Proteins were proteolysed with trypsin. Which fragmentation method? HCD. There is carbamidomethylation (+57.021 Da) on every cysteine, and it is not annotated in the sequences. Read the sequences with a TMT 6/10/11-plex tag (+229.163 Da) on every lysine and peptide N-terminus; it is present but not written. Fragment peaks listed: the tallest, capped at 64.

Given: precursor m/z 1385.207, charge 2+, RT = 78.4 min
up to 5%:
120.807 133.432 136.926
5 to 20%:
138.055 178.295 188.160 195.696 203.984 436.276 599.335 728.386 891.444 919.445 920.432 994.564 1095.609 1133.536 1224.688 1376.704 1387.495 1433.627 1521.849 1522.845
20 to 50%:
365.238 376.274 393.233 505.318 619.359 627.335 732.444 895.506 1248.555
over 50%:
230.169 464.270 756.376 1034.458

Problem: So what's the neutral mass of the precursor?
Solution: 2768.399 Da, calculated as (m/z − 1.00728) × 2.

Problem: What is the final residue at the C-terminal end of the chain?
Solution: Lysine, i.e. K.

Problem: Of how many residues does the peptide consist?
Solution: 19 amino acid residues.

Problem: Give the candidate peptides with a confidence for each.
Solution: YAYEYDVDGQLQTVYLNEK
How sure: near certain, 99%
Lower-ranked matches: none

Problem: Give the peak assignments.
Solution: 230.17 -> tag ion | 365.24 -> a1 | 376.27 -> y1 | 393.23 -> b1 | 436.28 -> a2 | 464.27 -> b2 | 505.32 -> y2 | 599.34 -> a3 | 619.36 -> y3 | 627.34 -> b3 | 732.44 -> y4 | 756.38 -> b4 | 891.44 -> a5 | 895.51 -> y5 | 919.45 -> b5 | 994.56 -> y6 | 1034.46 -> b6 | 1095.61 -> y7 | 1133.54 -> b7 | 1248.56 -> b8 | 1376.70 -> prec-17(2+) | 1433.63 -> b10 | 1521.85 -> y11 | 1522.85 -> y11 13C